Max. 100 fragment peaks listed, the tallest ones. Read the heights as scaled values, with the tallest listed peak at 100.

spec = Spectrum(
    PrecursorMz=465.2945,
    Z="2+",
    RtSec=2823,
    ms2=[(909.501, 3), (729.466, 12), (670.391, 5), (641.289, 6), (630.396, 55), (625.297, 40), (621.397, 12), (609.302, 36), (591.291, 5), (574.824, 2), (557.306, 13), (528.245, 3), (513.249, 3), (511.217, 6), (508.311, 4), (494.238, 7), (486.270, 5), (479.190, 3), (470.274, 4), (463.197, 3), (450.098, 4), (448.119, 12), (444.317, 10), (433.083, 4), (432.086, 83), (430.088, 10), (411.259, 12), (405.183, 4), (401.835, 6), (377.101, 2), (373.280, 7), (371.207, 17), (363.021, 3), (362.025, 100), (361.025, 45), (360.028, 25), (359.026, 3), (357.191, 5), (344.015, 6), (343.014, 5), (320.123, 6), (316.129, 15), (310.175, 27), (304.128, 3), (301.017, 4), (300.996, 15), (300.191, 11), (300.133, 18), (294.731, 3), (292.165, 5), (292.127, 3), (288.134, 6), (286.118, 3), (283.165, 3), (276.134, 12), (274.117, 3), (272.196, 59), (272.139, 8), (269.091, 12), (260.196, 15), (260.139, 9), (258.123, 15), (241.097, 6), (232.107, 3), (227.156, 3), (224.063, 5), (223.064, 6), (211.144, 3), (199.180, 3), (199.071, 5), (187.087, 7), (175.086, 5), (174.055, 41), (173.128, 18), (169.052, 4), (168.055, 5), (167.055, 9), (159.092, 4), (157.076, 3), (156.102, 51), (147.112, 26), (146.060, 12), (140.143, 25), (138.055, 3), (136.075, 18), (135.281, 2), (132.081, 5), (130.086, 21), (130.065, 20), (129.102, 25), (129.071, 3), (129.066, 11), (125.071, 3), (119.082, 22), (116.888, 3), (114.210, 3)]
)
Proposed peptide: K(+72.02)VWAIIK (90%)
Precursor mass error: -0.2 ppm
Matched intensity: 25%
Stretches of unproven order: none
Explained peaks: 147.112: y_1; 260.196: y_2; 373.280: y_3; 444.317: y_4; 630.396: y_5; 729.466: y_6; 300.191: b_2; 486.270: b_3; 557.306: b_4; 670.391: b_5; 129.102: y_1-18; 130.086: y_1-17; 283.165: b_2-17; 173.128: a_1; 272.196: a_2; 357.191: int VWA; 371.207: int WAI; 470.274: int VWAI; 159.092: imm. W

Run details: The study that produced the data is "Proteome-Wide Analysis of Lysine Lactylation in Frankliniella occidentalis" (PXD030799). The sample originates from Frankliniella sp. BIOUG14947-G11. Survey of lysine lactylation across the proteome of the western flower thrips, a vector of plant viruses. Whole thrips proteins were digested and lactylated peptides were enriched with an anti-lactyllysine antibody; there are no experimental groups. Conditions of this sample: material: whole insect; extract: anti-lactyllysine immunoaffinity enrichment. Peptides were produced with trypsin as the protease. Recorded with HCD fragmentation (instrument: Q Exactive HF).